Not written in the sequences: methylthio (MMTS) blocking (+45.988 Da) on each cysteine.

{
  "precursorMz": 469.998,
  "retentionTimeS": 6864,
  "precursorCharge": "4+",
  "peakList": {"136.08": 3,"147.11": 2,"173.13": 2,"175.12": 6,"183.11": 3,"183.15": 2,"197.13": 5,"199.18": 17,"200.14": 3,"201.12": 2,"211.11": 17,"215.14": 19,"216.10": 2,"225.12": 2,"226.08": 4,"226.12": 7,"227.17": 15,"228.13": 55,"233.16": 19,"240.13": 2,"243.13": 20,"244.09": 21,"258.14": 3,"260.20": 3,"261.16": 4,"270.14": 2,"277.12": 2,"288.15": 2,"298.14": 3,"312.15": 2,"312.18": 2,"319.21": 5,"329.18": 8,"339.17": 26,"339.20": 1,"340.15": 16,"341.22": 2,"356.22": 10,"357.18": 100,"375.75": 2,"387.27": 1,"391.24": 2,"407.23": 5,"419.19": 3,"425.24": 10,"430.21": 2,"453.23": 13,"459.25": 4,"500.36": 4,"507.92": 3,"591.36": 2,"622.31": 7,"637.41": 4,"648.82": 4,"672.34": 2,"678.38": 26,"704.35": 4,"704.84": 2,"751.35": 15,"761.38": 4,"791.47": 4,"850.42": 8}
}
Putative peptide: LELPQGFNKVEYFHR [99%]
Mods: none | Chemical formula: C88H129N23O23 | Theoretical neutral mass: 1875.9632 Da | Share of listed intensity explained: 21% | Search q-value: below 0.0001 | Species: Saccharomyces cerevisiae
Identified fragments: 175.12 is y1+ +R; 312.18 is y2+ +H; 459.25 is y3+ +F; 622.31 is y4+ +Y; 751.35 is y5+ +E; 850.42 is y6+ +V; 648.82 is y10++; 761.38 is y12++ +PQ; 507.92 is y12+++; 243.13 is b2+ +LE; 356.22 is b3+ +L; 704.35 is y11-NH3++; 225.12 is b2-H2O+; 215.14 is a2+; 430.21 is int(PQGF); 672.34 is int(PQGFNK); 136.08 is imm(Y)

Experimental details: The biological source of the sample is Saccharomyces cerevisiae. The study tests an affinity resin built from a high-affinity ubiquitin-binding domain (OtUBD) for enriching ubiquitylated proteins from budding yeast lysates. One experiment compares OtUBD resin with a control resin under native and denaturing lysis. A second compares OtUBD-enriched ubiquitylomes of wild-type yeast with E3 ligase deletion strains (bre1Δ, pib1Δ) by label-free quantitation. Sample details: material: whole cell lysate, affinity pulldown eluate; medium: YPD; time: mid-exponential phase. Digest: trypsin. Spectra from Q Exactive.